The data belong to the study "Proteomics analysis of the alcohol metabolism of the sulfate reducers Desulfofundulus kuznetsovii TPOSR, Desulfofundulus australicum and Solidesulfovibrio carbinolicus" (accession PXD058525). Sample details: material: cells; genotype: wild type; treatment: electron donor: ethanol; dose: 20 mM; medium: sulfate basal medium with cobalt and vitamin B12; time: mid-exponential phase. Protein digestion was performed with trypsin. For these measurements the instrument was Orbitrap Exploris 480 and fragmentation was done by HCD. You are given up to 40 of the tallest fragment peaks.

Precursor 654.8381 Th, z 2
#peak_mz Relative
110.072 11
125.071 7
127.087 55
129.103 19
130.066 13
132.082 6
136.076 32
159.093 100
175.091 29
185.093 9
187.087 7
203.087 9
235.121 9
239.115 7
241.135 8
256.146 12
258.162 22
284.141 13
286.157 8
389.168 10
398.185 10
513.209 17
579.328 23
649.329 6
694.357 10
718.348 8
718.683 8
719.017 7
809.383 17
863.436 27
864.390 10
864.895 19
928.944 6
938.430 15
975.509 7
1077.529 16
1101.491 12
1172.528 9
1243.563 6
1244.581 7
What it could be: {"IGYGDVMVLGER": 0.60, "none of these": 0.40}
Precursor neutral mass: 1307.662 Da
Peak identities: 136.076 -> immonium Y | 975.509 -> y9+
Probable second peptide in the scan: AMWVNPWNDPSIKPHSYAAYEDDFREK (5+), giving 203.087 -> b2+ | 579.328 -> y4+ | 694.357 -> y5+ | 809.383 -> y6+ | 1101.491 -> y8+ | 1172.528 -> y9+ | 1243.563 -> y10+